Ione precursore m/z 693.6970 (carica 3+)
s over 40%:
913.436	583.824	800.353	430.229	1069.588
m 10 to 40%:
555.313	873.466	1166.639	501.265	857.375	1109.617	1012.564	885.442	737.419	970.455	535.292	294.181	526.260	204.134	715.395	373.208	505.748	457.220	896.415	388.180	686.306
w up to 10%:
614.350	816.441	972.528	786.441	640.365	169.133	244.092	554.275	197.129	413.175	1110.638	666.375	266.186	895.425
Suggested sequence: not identified
Measured neutral mass: 2078.069 Da

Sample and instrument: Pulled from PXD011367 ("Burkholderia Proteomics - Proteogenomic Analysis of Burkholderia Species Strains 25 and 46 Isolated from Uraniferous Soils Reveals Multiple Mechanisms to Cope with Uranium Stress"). Species: Burkholderia sp. H5.7(2011). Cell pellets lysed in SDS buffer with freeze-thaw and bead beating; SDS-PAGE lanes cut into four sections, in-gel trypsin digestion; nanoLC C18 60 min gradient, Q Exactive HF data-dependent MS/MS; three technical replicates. Conditions of this sample: strain: SRS-46; genome: SAMN08567954; material: cells; treatment: uranyl nitrate; dose: 1000 µM uranium; time: 1 day; medium: 4 M medium with 0.04% yeast extract. Digestion protease: trypsin.